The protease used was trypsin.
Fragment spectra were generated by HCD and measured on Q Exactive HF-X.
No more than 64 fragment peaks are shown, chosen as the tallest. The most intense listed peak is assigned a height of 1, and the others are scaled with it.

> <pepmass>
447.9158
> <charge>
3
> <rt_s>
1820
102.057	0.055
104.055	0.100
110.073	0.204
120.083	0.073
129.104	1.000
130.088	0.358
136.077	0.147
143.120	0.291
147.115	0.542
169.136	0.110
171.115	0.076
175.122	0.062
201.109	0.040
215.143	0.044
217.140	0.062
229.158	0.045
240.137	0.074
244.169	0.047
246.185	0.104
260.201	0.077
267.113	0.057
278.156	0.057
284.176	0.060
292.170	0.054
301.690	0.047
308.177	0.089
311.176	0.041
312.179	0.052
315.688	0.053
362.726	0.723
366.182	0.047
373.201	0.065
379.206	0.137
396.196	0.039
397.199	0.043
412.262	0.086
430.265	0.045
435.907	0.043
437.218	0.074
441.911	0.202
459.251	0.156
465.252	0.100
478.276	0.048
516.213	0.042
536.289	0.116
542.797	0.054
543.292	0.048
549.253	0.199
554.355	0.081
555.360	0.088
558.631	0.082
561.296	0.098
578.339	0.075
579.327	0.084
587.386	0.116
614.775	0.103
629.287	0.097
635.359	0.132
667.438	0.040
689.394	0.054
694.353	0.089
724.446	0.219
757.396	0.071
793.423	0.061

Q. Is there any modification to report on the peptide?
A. Nope.

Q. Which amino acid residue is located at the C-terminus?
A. Lysine, written K.

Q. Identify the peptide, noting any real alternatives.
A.
#1 EKYKVDTVTMK (confidence 0.99)

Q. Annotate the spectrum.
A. 129.104: y1-H2O, 147.115: y1, 130.088: y1-NH3, 441.911: p-H2O 3+, 136.077: Y immonium, 379.206: y3, 104.055: M immonium, 694.353: y6, 579.327: y5, 240.137: b2-H2O, 373.201: b6-H2O 2+, 793.423: y7, 278.156: y2, 102.057: a1, 542.797: y9 2+, 315.688: b5-H2O 2+, 478.276: y4
Likely co-fragmented peptide: AVHEVVLK [z=2] - 171.115: b2, 260.201: y2, 308.177: b3, 437.218: b4, 536.289: b5, 587.386: y5, 635.359: b6, 724.446: y6